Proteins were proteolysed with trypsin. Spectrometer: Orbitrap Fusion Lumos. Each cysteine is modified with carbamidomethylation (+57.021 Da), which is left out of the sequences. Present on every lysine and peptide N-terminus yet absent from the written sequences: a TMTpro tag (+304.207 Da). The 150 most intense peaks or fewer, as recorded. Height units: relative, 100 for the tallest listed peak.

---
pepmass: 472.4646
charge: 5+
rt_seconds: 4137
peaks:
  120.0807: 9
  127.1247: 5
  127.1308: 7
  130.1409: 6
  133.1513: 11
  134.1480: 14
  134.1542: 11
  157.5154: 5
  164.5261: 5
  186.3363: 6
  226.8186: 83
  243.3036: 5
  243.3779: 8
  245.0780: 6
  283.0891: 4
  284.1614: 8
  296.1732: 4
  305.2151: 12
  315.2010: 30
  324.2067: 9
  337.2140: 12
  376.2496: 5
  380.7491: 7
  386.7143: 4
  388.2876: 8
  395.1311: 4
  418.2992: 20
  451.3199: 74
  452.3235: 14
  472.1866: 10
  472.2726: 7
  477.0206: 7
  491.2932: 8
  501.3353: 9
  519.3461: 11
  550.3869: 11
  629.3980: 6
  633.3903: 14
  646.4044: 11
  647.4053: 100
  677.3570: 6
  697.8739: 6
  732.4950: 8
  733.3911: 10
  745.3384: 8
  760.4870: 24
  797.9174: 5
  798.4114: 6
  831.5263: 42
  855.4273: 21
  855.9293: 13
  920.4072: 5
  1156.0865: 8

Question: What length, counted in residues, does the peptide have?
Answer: Peptide length = 15 residues.

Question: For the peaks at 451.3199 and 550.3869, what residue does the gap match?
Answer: With a residue mass of 99.0684, valine (V) matches the gap of 99.0670.

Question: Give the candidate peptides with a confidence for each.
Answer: WEGITRPYSAEDVVK
Probability: 99%
Alternative assignments: none found

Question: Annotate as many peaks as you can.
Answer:
- y1+, 451.3199
- y2+, 550.3869
- b1+, 491.2932
- b3+, 677.3570
- b9++, 697.8739
- b10++, 733.3911
- b11++, 797.9174
- b12++, 855.4273
- intact tag, 305.2151
- reporter ion, 127.1247
- reporter ion, 127.1308
- reporter ion, 130.1409
- reporter ion, 133.1513
- reporter ion, 134.1480
- reporter ion, 134.1542
- y1+ M+1, 452.3235
- b12++ M+1, 855.9293

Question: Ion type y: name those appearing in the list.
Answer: y1 and y2.

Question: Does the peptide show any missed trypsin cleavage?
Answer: The peptide contains none.